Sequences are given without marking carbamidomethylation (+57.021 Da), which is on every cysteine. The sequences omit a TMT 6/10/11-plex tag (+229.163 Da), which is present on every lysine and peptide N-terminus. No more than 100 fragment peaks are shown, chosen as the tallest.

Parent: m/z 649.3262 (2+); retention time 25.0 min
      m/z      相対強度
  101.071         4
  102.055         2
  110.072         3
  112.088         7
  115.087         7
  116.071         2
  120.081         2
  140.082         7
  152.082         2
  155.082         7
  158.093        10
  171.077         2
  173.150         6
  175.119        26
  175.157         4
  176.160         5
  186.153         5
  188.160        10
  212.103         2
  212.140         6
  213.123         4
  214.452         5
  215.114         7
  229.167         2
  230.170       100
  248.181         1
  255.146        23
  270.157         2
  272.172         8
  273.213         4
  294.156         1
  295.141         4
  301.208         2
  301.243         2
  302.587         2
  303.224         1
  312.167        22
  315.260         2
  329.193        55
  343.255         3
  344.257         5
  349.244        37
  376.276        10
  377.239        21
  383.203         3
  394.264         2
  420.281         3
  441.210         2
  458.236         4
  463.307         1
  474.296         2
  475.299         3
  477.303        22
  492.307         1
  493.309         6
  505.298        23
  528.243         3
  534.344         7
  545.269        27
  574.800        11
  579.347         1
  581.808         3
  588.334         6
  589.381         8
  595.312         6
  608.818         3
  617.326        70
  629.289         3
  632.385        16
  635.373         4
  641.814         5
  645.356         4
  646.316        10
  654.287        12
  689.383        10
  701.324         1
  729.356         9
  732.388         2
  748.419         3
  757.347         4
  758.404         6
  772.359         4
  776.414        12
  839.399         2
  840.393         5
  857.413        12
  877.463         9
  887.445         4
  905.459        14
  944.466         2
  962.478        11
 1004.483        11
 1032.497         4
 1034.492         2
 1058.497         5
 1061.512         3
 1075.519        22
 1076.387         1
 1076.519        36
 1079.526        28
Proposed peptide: FQM(ox)TSEGPR, probability 99%
Mass error: +3.3 ppm; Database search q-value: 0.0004; Source protein: Obscurin (Obscn, A2AAJ9); Species: Mus musculus
Marked peaks: immonium Q 101.07, immonium E 102.06, immonium R-NH3 112.09, immonium F 120.08, y1-NH3 158.09, y1 175.12, intact tag 230.17, y2-NH3 255.15, y2 272.17, y3-NH3 312.17, y3 329.19, a1 349.24, b1 377.24, y4-NH3 441.21, y4 458.24, a2 477.30, b2 505.30, y5-NH3 528.24, y5 545.27, b3-CH4SO 588.33, parent-CH4SO++ 617.33, y6-NH3 629.29, y6 646.32, b4-CH4SO 689.38, y7-CH4SO 729.36, b5-CH4SO 776.41, y8-CH4SO 857.41, b6-CH4SO 905.46, b7-CH4SO 962.48

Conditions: The sample originates from Mus musculus. Conditions of this sample: material: skeletal muscle. Digestion protease: trypsin. Mass spectrometer used: Q Exactive HF.